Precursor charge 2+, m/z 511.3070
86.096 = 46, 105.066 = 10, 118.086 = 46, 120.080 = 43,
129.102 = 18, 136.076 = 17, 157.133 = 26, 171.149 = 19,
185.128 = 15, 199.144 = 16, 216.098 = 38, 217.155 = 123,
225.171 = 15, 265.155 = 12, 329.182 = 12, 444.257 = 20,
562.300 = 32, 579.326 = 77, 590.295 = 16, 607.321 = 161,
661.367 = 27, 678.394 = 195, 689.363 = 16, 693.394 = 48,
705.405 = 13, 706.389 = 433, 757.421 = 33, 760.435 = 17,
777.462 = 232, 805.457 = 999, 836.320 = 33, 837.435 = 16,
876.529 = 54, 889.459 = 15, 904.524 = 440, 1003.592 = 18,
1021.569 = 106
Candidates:
1. RLSSYVVVV: 99%
PTMs: none
Molecular formula: C47H80N12O13
Theoretical neutral mass: 1020.5968 Da
Intensity explained: 84%
Cleavages seen: 5 of 8
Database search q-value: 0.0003
Protein: SH2B adapter protein 3 (SH2B3, Q9UQQ2)
Organism: Homo sapiens
Stretches of unproven order: R1-S4
Annotation: y1 +V (118.09), y2 +V (217.16), b4 (444.26), b5 +Y (607.32), b6 +V (706.39), b7 +V (805.46), b8 +V (904.52), y2-H2O (199.14), b5-NH3 (590.30), b6-NH3 (689.36), a5 (579.33), a6 (678.39), a7 (777.46), a8 (876.53), L/I immonium (86.10), Y immonium (136.08)

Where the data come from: Origin (species): Homo sapiens. Conditions of this sample: run type: fraction series; strain: SK-N-MC expressing HLA-A*02:01; material: cells; health: Ewing sarcoma; treatment: untreated; extract: HLA class I peptides (bb7.2 immunoprecipitation); fraction: 3. Enzyme: none (no digestion step). Instrument = Orbitrap Fusion.